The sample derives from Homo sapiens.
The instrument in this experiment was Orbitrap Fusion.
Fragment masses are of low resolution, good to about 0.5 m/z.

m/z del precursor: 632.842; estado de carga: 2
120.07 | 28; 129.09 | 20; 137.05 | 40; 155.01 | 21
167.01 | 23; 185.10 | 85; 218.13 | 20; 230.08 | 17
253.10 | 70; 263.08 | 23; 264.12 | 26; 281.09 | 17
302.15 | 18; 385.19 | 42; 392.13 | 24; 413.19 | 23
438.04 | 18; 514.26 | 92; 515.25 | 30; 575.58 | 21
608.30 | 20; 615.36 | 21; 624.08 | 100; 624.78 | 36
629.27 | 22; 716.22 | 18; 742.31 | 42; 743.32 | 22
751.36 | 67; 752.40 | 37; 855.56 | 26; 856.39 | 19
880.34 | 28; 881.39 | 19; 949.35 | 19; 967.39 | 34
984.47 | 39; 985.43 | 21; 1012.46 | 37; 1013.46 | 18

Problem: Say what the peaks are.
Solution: [(167.01, "y_1-18"), (185.10, "y_1"), (253.10, "a_2"), (263.08, "b_2-18"), (264.12, "b_2-17"), (281.09, "b_2"), (385.19, "y_3"), (392.13, "b_3-18"), (514.26, "y_4"), (515.25, "y_4 isotope"), (608.30, "a_5"), (624.08, "p-18(2+)"), (624.78, "p-17(2+)"), (629.27, "y_5"), (742.31, "y_6"), (743.32, "y_6 isotope"), (751.36, "b_6"), (752.40, "b_6 isotope"), (855.56, "y_7"), (880.34, "b_7"), (881.39, "b_7 isotope"), (949.35, "b_8-18"), (967.39, "b_8"), (984.47, "y_8"), (985.43, "y_8 isotope")]

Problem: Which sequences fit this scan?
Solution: NR(+10.01)EILDESLR(+10.01) - 99%

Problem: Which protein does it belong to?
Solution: Programmed cell death 6-interacting protein (PDCD6IP, Q8WUM4), residues 447 to 456.